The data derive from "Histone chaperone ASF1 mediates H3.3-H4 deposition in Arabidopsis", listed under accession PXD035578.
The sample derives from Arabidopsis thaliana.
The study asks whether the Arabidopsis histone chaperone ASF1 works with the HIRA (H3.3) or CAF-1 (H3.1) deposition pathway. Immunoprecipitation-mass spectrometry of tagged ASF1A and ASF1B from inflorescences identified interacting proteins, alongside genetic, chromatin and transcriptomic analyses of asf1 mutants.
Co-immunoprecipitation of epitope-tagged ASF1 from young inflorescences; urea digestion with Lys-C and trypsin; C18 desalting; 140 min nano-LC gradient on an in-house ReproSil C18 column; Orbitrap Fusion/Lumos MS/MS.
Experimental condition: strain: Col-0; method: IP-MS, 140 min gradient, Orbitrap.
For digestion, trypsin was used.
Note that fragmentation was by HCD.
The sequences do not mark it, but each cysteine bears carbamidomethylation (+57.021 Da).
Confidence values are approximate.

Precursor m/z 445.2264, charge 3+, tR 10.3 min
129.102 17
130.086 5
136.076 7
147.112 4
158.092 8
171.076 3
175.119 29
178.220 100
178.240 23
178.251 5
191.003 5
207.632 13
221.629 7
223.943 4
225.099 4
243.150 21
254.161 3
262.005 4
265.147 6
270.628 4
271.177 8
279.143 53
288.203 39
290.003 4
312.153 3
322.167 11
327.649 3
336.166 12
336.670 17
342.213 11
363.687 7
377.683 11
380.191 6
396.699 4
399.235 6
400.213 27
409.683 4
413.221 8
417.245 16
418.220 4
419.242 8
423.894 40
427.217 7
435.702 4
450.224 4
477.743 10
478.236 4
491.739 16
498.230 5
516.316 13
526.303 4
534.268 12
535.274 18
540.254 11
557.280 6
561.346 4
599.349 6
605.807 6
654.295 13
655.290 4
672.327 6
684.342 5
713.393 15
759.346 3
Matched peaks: 175.12 y1 +R | 288.20 y2 +I | 417.25 y3 +E | 516.32 y4 +V | 221.63 b3^2+ +RRE | 557.28 b4 +D | 279.14 b4^2+ | 336.17 b5^2+ +N | 409.68 b6^2+ +M(ox) | 158.09 y1-NH3 | 271.18 y2-NH3 | 399.24 y3-H2O | 400.21 y3-NH3 | 599.35 y5-CH4SO | 713.39 y6-CH4SO | 380.19 y6-H2O^2+ | 540.25 b4-NH3 | 270.63 b4-NH3^2+ | 654.30 b5-NH3 | 327.65 b5-NH3^2+ | 423.89 p-CH4SO^3+
Rank 1: RREDNM(ox)VEIR (almost certain, 99%)
Modifications: oxidation on M6 | Backbone bonds with an ion: 7 of 9